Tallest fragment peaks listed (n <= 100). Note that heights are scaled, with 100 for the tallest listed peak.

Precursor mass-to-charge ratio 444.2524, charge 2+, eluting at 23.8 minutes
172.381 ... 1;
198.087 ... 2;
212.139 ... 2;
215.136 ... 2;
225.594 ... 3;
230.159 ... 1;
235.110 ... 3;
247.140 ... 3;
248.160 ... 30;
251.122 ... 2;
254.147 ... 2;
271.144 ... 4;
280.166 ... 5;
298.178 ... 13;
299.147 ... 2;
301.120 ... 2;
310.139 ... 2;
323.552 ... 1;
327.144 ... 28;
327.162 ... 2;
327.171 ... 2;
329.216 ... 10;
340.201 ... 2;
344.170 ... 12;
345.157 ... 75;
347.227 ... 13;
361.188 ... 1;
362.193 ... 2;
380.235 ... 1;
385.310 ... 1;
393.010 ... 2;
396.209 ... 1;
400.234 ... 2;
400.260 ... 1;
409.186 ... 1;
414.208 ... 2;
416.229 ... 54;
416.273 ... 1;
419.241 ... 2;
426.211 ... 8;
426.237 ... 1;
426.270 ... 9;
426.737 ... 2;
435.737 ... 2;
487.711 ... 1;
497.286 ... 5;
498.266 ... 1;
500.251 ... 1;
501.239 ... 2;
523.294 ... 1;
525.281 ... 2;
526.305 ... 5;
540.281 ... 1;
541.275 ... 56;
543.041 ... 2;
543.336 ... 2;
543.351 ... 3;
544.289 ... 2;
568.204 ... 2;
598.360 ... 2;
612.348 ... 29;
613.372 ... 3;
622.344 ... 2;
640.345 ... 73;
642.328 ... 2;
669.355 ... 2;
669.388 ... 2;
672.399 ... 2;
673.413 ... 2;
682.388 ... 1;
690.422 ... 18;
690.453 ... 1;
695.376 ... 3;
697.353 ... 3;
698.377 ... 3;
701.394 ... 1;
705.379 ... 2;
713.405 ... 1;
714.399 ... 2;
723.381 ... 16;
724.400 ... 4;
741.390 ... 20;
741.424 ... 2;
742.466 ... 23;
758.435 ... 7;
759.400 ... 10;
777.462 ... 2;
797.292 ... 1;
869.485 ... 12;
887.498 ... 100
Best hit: QS(-h2o)FVPVTK - highly likely, 85%
Modifications: dehydration on S2
Backbone bonds with an ion: 5 of 7
Species: Caulobacter vibrioides
Measured neutral mass: 886.490 Da
Order not shown by the fragments: Q1-S2, V4-P5
Ions assigned:
m/z 887.498: precursor
m/z 345.157: b3
m/z 640.345: b6
m/z 541.275: b5
m/z 248.160: y2
m/z 612.348: a6
m/z 327.144: b3-H2O
m/z 741.390: b7
m/z 690.422: y6
m/z 723.381: b7-H2O
m/z 298.178: internal-PVT
m/z 347.227: y3
m/z 329.216: y3-H2O
m/z 426.270: y4-H2O
m/z 426.211: b4-H2O
m/z 280.166: internal-PVT-H2O
m/z 543.351: y5
m/z 435.737: precursor-NH3(2+)
m/z 672.399: y6-H2O
m/z 741.424: y7-H2O
m/z 198.087: b2
m/z 622.344: b6-H2O

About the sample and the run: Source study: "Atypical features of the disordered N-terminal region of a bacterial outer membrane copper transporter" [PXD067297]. Species sampled: Caulobacter vibrioides NA1000. Sample conditions: strain: NA1000; medium: PYE. The digest was prepared with trypsin. Instrument | timsTOF Pro.